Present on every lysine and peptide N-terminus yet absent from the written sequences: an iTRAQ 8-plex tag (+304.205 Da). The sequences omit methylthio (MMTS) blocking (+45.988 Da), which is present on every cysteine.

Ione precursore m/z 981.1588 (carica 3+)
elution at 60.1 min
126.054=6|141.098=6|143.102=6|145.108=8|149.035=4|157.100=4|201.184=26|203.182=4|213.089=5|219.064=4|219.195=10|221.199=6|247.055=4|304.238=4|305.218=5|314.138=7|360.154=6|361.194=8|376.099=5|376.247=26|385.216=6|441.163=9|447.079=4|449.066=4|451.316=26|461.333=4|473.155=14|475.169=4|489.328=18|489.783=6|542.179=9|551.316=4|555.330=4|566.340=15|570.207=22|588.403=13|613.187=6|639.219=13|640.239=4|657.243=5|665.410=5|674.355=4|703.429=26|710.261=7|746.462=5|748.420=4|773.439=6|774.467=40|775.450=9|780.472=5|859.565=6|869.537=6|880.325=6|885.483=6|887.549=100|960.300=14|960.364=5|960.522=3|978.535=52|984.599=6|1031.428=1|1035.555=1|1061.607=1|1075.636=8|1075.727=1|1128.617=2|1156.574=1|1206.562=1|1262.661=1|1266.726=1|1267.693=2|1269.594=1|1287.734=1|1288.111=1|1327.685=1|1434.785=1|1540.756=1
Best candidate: AIVDALPPPCESACTVPTDVDK - very high
Modifications: only the fixed ones
Formula: C112[13C]14H209N29[15N]2O40S4
Share of listed intensity explained: 56%
Bond coverage: 12 of 21
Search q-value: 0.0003
Protein match: Inorganic pyrophosphatase (PPA1, Q15181)
Protein positions: 261-282
Species: Homo sapiens
Observed mass: 2940.455 Da
Assignments:
int(PC): 247.06
int(PCE): 376.10
b1: 376.25
int(PPPC): 441.16
y1: 451.32
a2: 461.33
b2: 489.33
y6 2+: 489.78
y2: 566.34
int(PPPCE): 570.21
b3: 588.40
y3: 665.41
b4: 703.43
b5: 774.47
b6-H2O: 869.54
b6: 887.55
y6-H2O: 960.52
y6: 978.54
b7: 984.60
b10: 1327.69

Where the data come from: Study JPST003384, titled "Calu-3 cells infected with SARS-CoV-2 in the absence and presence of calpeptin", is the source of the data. This one is from Homo sapiens. Conditions of this sample: strain: Calu-3; material: cells. The peptides result from digestion with trypsin. The mass spectrometer used for acquisition was TripleTOF 5600.